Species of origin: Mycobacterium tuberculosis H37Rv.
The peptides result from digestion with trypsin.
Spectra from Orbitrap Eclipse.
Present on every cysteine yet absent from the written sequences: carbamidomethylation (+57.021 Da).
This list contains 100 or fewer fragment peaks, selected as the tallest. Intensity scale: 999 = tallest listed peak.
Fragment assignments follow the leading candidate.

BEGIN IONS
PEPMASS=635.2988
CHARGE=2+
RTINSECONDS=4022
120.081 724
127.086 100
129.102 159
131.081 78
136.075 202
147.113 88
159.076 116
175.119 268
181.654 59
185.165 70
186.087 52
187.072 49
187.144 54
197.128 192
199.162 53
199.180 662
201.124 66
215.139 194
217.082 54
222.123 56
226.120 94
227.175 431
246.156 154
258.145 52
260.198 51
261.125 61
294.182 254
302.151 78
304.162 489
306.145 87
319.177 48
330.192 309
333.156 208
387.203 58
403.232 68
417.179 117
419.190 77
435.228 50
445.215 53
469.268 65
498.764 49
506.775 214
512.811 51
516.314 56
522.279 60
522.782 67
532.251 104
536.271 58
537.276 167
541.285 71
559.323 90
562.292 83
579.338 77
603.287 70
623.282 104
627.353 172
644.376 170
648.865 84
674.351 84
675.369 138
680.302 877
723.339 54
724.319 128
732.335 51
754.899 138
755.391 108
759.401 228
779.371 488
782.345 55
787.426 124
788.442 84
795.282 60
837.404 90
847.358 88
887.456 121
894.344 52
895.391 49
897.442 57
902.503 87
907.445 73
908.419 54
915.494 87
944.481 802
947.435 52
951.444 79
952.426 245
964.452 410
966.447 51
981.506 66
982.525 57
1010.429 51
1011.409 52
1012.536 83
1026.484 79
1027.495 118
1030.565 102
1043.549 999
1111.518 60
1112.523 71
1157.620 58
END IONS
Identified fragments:
175.119	y_1 +R
304.162	y_2 +E
419.190	y_3 +D
623.282	y_5 +GF
680.302	y_6 +G
779.371	y_7 +V
964.452	y_9 +GQ
1111.518	y_10 +F
159.076	b_2 +SA
306.145	b_3 +F
445.215	y_8-H2O^2
947.435	y_9-NH3
131.081	a_2
333.156	int. FGQ
120.081	Imm-F
1112.523	y_10+i
First choice: SAFGQVGGFDER (99%)
Explained intensity: 28% | Stretches of unproven order: S1-A2, G4-Q5, G8-F9
Likely co-fragmented peptide: IIVGQDQLVER, charge 2, m/z 635.36; its peaks: b_2 227.175, y_3 403.232, y_4 516.314, y_5 644.376, y_6 759.401, y_7 887.456, y_8 944.481, y_9 1043.549